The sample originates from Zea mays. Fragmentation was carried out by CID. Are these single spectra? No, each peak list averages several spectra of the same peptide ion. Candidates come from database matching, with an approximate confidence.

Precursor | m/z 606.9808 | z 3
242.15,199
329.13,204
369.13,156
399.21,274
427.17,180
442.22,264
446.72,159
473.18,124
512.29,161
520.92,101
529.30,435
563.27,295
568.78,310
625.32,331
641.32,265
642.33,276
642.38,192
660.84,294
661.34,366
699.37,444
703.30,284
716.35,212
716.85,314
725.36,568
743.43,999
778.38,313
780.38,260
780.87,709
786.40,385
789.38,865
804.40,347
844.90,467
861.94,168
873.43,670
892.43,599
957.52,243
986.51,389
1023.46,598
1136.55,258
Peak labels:
399.21,y3
512.29,y4
641.32,y5
778.38,y6
892.43,y7
446.72,y7^2
1023.46,y8
1136.55,y9
568.78,y9^2
625.32,y10^2
660.84,y11^2
725.36,y12^2
789.38,y13^2
242.15,b2
716.35,y12-H2O^2
716.85,y12-NH3^2
780.38,y13-H2O^2
780.87,y13-NH3^2
844.90,y14-NH3^2
329.13,internal QEA
442.22,internal QEAL
661.34,y11^2 iso1
First choice: LQQEALIMNHELHSR
Probability: 0.99
Lower-ranked matches: none in contention
Matched intensity: 58%
Order taken from the database: L1-Q2, H13-R15